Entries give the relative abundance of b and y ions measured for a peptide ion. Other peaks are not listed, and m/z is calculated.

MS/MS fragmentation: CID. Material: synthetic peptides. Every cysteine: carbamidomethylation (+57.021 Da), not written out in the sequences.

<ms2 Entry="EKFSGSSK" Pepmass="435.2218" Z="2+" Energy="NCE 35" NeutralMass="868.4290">
<mz_values>147.113 233.119 234.145 258.145 275.137 306.653 318.653 321.177 362.169 370.701 378.198 405.213 465.230 492.245 549.267 612.299 636.299 723.331 740.394</mz_values>
<intensity_values>50 24 14 62 20 7 4 7 60 94 41 46 7 6 7 100 8 85 87</intensity_values>
<assignment>"y1" "y5++" "y2" "b2" "b5++" "y6++" "b6++" "y3" "b7++" "y7++" "y4" "b3" "y5" "b4" "b5" "y6" "b6" "b7" "y7"</assignment>
</ms2>

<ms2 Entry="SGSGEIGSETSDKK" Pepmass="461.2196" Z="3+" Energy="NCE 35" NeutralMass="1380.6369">
<mz_values>138.108 145.061 147.113 232.093 239.137 275.208 289.114 289.661 354.182 390.235 397.698 418.157 426.209 477.267 482.751 531.241 547.272 575.783 578.314 588.262 618.273 619.299 647.810 675.294 707.357 794.389 804.337 851.411 905.385 964.495 992.417 1107.444</mz_values>
<intensity_values>3 10 2 4 1 23 1 5 2 2 3 5 32 3 24 3 11 60 7 1 3 100 39 1 1 1 1 1 1 1 1 1</intensity_values>
<assignment>"y2++" "b2" "y1" "b3" "y4++" "y2" "b4" "y5++" "y6++" "y3" "y7++" "b5" "y8++" "y4" "y9++" "b6" "y10++" "y11++" "y5" "b7" "b13++" "y12++" "y13++" "b8" "y6" "y7" "b9" "y8" "b10" "y9" "b11" "b12"</assignment>
</ms2>

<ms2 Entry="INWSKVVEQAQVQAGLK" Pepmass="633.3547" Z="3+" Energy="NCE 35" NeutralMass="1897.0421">
<mz_values>194.631 228.134 260.197 308.195 315.174 317.218 372.224 388.255 407.743 414.214 414.242 471.772 478.764 501.246 516.314 536.293 542.793 578.311 585.828 615.382 629.341 635.362 642.341 691.875 699.409 728.409 743.441 755.904 791.423 814.478 819.934 827.477 835.965 876.476 892.986 942.537 956.520 1071.579 1084.579 1155.616 1283.674 1382.743</mz_values>
<intensity_values>1 7 2 1 1 4 3 10 4 5 5 4 3 5 24 12 25 21 8 52 1 1 11 17 9 7 45 12 11 23 13 23 100 25 13 4 6 1 3 2 1 1</intensity_values>
<assignment>"y4++" "b2" "y2" "y6++" "b5++" "y3" "y7++" "y4" "y8++" "b3" "b7++" "y9++" "b8++" "b4" "y5" "y10++" "b9++" "b10++" "y11++" "y6" "b5" "y12++" "b11++" "b12++" "y13++" "b6" "y7" "b13++" "b14++" "y8" "b15++" "b7" "y15++" "b16++" "y16++" "y9" "b8" "y10" "b9" "b10" "b11" "b12"</assignment>
</ms2>

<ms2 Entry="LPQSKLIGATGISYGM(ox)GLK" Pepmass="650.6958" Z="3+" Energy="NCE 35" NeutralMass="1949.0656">
<mz_values>211.144 260.197 261.141 317.218 339.203 342.673 386.189 390.753 426.235 442.731 454.782 464.254 471.242 505.306 521.275 533.816 554.330 557.284 585.795 590.358 633.874 642.337 667.414 684.339 715.406 743.917 762.926 771.371 780.498 806.442 817.435 837.519 845.945 870.472 884.455 902.487 908.556 918.998 941.476 1009.604 1042.524 1066.625 1113.561 1170.582 1179.710 1266.742 1429.805</mz_values>
<intensity_values>1 1 1 4 2 1 6 3 2 5 3 4 5 10 40 30 5 1 4 35 13 8 4 37 7 1 3 100 8 12 6 7 6 24 16 26 10 8 31 4 6 14 1 3 2 1 1</intensity_values>
<assignment>"b2" "y2" "y5++" "y3" "b3" "y6++" "y7++" "b7++" "b4" "y8++" "b9++" "y4" "y9++" "b10++" "y5" "b11++" "b5" "y11++" "y12++" "b12++" "b13++" "y13++" "b6" "y6" "b14++" "b15++" "y15++" "y7" "b7" "y16++" "b16++" "b8" "b17++" "y17++" "y8" "b18++" "b9" "y18++" "y9" "b10" "y10" "b11" "y11" "y12" "b12" "b13" "b14"</assignment>
</ms2>

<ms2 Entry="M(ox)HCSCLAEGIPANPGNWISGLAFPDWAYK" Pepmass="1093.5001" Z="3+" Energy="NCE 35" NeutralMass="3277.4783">
<mz_values>310.176 381.213 390.190 445.132 499.243 503.183 531.694 532.164 567.293 584.295 588.236 627.811 636.762 672.281 682.320 684.353 692.195 729.302 777.829 779.372 805.279 806.339 834.414 863.361 876.316 911.452 926.441 956.400 968.473 997.478 1005.359 1012.942 1052.518 1056.458 1084.969 1110.562 1137.571 1141.511 1167.583 1175.464 1177.030 1202.092 1250.564 1254.615 1272.517 1343.554 1356.604 1367.699 1417.684 1449.643 1457.597 1485.162 1497.699 1553.779 1554.650 1566.694 1611.671 1667.822 1724.843 1725.714 1821.896 1911.793 1935.939</mz_values>
<intensity_values>1 1 1 1 1 1 3 1 3 1 2 1 1 2 2 2 1 3 3 24 4 3 2 3 4 23 25 7 10 17 5 16 100 11 1 5 3 11 8 54 33 1 24 23 3 4 4 7 4 5 11 2 1 4 2 4 1 1 1 1 4 1 1</intensity_values>
<assignment>"y2" "y3" "y6++" "b3" "y8++" "b8++" "b9++" "b4" "y4" "y10++" "b10++" "y11++" "b11++" "b12++" "y5" "y12++" "b5" "b13++" "b14++" "y6" "b6" "b15++" "y14++" "b16++" "b7" "y16++" "y7" "b17++" "y17++" "y8" "b8" "b18++" "y19++" "b19++" "b20++" "y9" "y21++" "b21++" "y10" "b10" "b22++" "y22++" "b23++" "y11" "b11" "b12" "b25++" "y12" "y26++" "b26++" "b13" "b27++" "y27++" "y13" "b14" "b28++" "b15" "y14" "y15" "b16" "y16" "b17" "y17"</assignment>
</ms2>

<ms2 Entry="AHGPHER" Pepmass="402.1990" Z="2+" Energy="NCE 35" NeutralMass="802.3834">
<mz_values>175.119 182.092 209.103 266.125 298.151 304.162 315.143 363.178 366.680 500.236 538.273 595.295 629.279 732.354</mz_values>
<intensity_values>11 1 60 11 1 2 2 2 32 2 16 100 8 1</intensity_values>
<assignment>"y1" "b4++" "b2" "b3" "y5++" "y2" "b6++" "b4" "y6++" "b5" "y4" "y5" "b6" "y6"</assignment>
</ms2>

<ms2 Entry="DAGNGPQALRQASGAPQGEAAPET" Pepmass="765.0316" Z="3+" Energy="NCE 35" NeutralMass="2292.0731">
<mz_values>244.093 249.108 346.161 358.136 415.157 417.198 488.235 490.749 512.210 590.297 617.278 633.813 640.269 662.324 674.299 697.842 711.306 735.353 746.369 791.895 802.358 810.398 824.390 827.413 838.909 891.442 899.411 903.430 938.948 939.969 968.480 970.448 974.467 980.491 1022.993 1025.501 1027.469 1054.012 1087.515 1089.530 1108.549 1114.501 1179.587 1185.538 1266.619 1313.597 1323.640 1394.677 1491.730 1619.788</mz_values>
<intensity_values>1 1 15 1 1 3 2 1 1 3 1 5 2 2 2 8 1 3 4 1 1 3 1 1 1 1 5 7 14 13 2 2 100 1 2 1 2 1 10 1 1 1 1 1 1 1 1 2 1 1</intensity_values>
<assignment>"b3" "y2" "y3" "b4" "b5" "y4" "y5" "b10++" "b6" "b12++" "y6" "b13++" "b7" "b14++" "y7" "b15++" "b8" "y15++" "b16++" "y16++" "y8" "b17++" "b9" "y17++" "b18++" "y18++" "y9" "b19++" "b20++" "y19++" "y20++" "y10" "b21++" "b10" "b22++" "y21++" "y11" "y22++" "b23++" "y23++" "b11" "y12" "b12" "y13" "b13" "y14" "b14" "b15" "b16" "b17"</assignment>
</ms2>

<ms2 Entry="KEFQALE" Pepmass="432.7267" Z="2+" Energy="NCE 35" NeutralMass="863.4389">
<mz_values>148.060 258.145 261.145 267.140 302.658 332.182 359.200 405.213 460.240 533.272 604.309 607.309 717.393 736.351</mz_values>
<intensity_values>33 1 12 1 3 9 20 5 4 12 30 4 100 1</intensity_values>
<assignment>"y1" "b2" "y2" "b4++" "b5++" "y3" "b6++" "b3" "y4" "b4" "b5" "y5" "b6" "y6"</assignment>
</ms2>

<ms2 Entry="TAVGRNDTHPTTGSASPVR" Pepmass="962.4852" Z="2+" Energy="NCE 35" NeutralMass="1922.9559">
<mz_values>272.160 274.187 371.240 438.233 458.272 476.733 485.283 486.759 529.309 555.289 575.784 599.326 616.341 626.307 663.326 673.363 698.334 714.353 720.347 733.853 774.410 777.369 798.398 815.401 826.909 875.429 875.458 876.443 911.961 952.460 972.511 1049.512 1109.570 1150.560 1210.617 1251.608 1308.629 1325.644 1439.687 1466.698 1553.730 1650.783 1749.851</mz_values>
<intensity_values>1 1 2 2 4 1 5 1 1 3 1 5 4 1 2 6 3 90 1 3 6 2 2 6 6 6 6 7 2 23 32 1 11 1 100 1 5 4 7 3 1 1 4</intensity_values>
<assignment>"b3" "y2" "y3" "y9++" "y4" "b9++" "b5" "y10++" "y5" "y11++" "b11++" "b6" "y6" "b12++" "y13++" "y7" "b14++" "b7" "y14++" "b15++" "y8" "b16++" "y15++" "b8" "y16++" "b18++" "y9" "y17++" "y18++" "b9" "y10" "b10" "y11" "b11" "y12" "b12" "b13" "y13" "y14" "b15" "b16" "b17" "b18"</assignment>
</ms2>

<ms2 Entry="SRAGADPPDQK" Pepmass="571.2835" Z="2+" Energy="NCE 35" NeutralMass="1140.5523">
<mz_values>222.122 244.140 275.171 315.178 328.162 350.169 372.199 390.198 434.201 443.236 449.717 487.251 498.231 558.263 584.304 655.316 699.331 752.369 770.368 827.389 867.396 898.427 995.454</mz_values>
<intensity_values>1 1 3 1 1 1 1 1 1 1 1 1 2 100 79 1 1 1 1 1 9 1 1</intensity_values>
<assignment>"b5++" "b2" "y2" "b3" "b7++" "y6++" "b4" "y3" "b9++" "b5" "y9++" "y4" "b10++" "b6" "y5" "b7" "y6" "b8" "y7" "y8" "b9" "y9" "b10"</assignment>
</ms2>

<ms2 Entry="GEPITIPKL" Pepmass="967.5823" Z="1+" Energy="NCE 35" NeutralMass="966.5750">
<mz_values>284.124 357.250 397.208 470.334 498.256 571.381 611.340 684.465 708.393 781.518 836.488 910.561</mz_values>
<intensity_values>4 64 10 15 19 22 88 1 3 100 11 1</intensity_values>
<assignment>"b3" "y3" "b4" "y4" "b5" "y5" "b6" "y6" "b7" "y7" "b8" "y8"</assignment>
</ms2>

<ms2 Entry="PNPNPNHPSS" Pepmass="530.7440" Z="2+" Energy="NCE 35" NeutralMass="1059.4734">
<mz_values>193.082 212.103 290.135 309.156 319.648 386.180 423.199 425.196 427.194 434.707 478.223 482.218 520.251 541.237 634.294 638.289 752.332 771.353 849.385 963.428</mz_values>
<intensity_values>1 43 16 2 1 1 7 16 2 3 14 9 1 2 4 21 2 17 100 2</intensity_values>
<assignment>"y2" "b2" "y3" "b3" "y6++" "b7++" "b4" "y8++" "y4" "b8++" "b9++" "y9++" "b5" "y5" "b6" "y6" "y7" "b7" "y8" "y9"</assignment>
</ms2>

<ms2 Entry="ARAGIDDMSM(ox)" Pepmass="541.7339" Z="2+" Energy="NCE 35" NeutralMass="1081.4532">
<mz_values>166.053 228.146 235.148 253.085 299.183 350.175 356.204 384.126 415.695 459.211 469.288 499.153 506.215 584.315 614.180 699.342 727.264 784.285 830.383 855.322 917.415</mz_values>
<intensity_values>35 9 9 54 3 5 3 16 2 7 31 14 7 20 16 24 3 5 100 19 93</intensity_values>
<assignment>"y1" "b2" "b5++" "y2" "b3" "b7++" "b4" "y3" "b8++" "b9++" "b5" "y4" "y9++" "b6" "y5" "b7" "y6" "y7" "b8" "y8" "b9"</assignment>
</ms2>